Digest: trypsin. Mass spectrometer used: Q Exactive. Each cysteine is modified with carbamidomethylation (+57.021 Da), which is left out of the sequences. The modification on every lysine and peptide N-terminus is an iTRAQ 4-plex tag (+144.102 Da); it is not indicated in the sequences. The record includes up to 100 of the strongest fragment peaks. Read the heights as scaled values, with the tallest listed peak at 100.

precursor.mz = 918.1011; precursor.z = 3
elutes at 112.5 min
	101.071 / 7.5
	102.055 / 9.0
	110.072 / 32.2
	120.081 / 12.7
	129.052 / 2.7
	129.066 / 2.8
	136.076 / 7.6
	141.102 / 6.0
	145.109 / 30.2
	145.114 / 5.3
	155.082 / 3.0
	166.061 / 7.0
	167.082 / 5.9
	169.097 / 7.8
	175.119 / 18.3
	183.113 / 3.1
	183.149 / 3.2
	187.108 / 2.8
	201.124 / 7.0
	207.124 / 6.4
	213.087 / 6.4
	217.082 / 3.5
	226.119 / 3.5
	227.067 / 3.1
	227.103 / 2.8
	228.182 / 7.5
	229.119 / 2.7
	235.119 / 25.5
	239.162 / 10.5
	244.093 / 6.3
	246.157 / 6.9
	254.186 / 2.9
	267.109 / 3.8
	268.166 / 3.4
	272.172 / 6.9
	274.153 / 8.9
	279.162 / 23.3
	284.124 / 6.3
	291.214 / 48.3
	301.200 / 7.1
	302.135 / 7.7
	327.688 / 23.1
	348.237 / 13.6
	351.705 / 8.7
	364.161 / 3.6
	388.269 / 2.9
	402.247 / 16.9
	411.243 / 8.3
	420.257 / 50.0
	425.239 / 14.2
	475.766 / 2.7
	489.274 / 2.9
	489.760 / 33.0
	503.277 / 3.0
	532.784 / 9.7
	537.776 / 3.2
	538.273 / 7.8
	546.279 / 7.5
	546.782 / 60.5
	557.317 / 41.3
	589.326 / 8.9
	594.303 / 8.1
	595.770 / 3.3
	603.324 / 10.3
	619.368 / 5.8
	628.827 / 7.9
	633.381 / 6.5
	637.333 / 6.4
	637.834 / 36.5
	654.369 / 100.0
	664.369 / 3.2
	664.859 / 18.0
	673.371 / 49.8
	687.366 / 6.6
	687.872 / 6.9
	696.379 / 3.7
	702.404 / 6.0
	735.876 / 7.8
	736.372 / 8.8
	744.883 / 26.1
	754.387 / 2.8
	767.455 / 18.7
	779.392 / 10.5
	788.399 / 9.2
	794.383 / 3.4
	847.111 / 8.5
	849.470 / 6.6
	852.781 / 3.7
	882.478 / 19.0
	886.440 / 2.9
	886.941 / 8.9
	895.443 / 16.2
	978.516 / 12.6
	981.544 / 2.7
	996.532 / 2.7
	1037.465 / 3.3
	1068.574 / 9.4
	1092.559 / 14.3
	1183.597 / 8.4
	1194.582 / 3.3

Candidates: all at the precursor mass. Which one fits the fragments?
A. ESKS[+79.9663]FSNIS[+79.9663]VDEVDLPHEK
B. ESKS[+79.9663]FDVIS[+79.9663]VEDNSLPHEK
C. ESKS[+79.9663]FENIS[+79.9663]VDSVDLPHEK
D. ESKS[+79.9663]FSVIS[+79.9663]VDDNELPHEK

The peptide is ESKS[+79.9663]FENIS[+79.9663]VDSVDLPHEK (C). Matched b and y fragment ions: 11 for A, 9 for B, 14 for C and 9 for D.

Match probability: 0.90
Also possible: ES[+79.9663]KSFENIS[+79.9663]VDSVDLPHEK (prob. 0.05)
Peak identities for the leading candidate: 102.06 (E immonium), 110.07 (H immonium), 120.08 (F immonium), 145.11 (cleaved tag), 169.10 (internal SV-H2O), 187.11 (internal SV), 201.12 (internal DL-CO), 207.12 (internal PH-CO), 229.12 (internal DL), 235.12 (internal PH), 244.09 (internal EN), 246.16 (a1), 267.11 (internal HE), 274.15 (b1), 279.16 (y3++), 284.12 (internal VDS-H2O), 291.21 (y1), 302.14 (internal VDS), 327.69 (y4++), 351.71 (b4-H3PO4++), 364.16 (internal PHE), 402.25 (y2-H2O), 420.26 (y2), 425.24 (b5-H3PO4++), 489.76 (b6-H3PO4++), 546.78 (b7-H3PO4++), 557.32 (y3), 595.77 (b7++), 603.32 (b8-H3PO4++), 633.38 (b3), 654.37 (y4), 702.40 (b4-H3PO4), 767.46 (y5), 849.47 (b5-H3PO4), 882.48 (y6), 978.52 (b6-H3PO4), 981.54 (y7), 1068.57 (y8), 1092.56 (b7-H3PO4), 1183.60 (y9)